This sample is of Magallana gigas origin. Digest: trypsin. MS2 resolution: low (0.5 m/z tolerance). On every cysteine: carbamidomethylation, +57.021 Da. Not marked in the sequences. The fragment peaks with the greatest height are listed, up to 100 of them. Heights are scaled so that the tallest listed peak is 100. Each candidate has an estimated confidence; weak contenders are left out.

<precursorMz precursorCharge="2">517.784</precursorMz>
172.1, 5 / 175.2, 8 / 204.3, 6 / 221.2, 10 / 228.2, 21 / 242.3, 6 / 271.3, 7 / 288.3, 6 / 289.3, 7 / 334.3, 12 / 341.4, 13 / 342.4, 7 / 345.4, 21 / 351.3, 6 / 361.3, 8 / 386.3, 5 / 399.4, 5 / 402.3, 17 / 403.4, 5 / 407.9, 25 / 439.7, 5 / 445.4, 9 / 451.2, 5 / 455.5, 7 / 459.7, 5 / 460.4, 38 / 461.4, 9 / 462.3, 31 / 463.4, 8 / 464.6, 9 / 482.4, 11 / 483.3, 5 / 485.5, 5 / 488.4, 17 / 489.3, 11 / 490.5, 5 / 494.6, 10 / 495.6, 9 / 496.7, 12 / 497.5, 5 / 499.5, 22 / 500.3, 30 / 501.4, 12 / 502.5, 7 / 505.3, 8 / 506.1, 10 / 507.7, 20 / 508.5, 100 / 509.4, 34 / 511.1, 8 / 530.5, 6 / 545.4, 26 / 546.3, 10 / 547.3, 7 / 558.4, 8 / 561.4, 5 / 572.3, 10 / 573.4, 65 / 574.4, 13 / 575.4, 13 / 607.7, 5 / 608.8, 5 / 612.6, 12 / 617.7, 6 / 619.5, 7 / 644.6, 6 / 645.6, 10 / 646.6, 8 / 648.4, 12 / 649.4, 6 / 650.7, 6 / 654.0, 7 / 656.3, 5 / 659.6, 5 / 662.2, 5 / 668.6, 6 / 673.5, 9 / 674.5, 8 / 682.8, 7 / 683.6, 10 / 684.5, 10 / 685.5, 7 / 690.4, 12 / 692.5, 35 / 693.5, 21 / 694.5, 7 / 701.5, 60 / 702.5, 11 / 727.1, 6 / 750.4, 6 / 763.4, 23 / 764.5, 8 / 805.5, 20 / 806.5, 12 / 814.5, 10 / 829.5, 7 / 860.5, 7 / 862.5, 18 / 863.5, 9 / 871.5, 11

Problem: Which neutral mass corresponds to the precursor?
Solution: M = (m/z − 1.00728) × 2 = 1033.553 Da.

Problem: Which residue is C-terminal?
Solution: That is arginine (R).

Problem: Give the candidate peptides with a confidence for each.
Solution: YGLQLDGIR
P(correct): 0.99
Could also be: nothing close

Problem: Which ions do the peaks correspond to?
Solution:
y1	175.2
b2	221.2
y2-NH3	271.3
y2	288.3
b3	334.3
y3	345.4
y7(2+)	407.9
y4	460.4
y4 13C	461.4
b4	462.3
b4 13C	463.4
precursor-H2O(2+)	508.5
b5-NH3	558.4
y5	573.4
y5 13C	574.4
b5	575.4
b6	690.4
y6	701.5
y6 13C	702.5
y7	814.5
b8	860.5
y8	871.5

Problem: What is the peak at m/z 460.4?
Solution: The identity of the m/z 460.4 peak is y4: the last 4 residues (DGIR), charge 1+.

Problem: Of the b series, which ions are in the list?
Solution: b2, b3, b4, b5, b6 and b8.

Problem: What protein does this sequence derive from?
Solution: Usherin (CGI_10020297, K1R309), residues 475 to 483.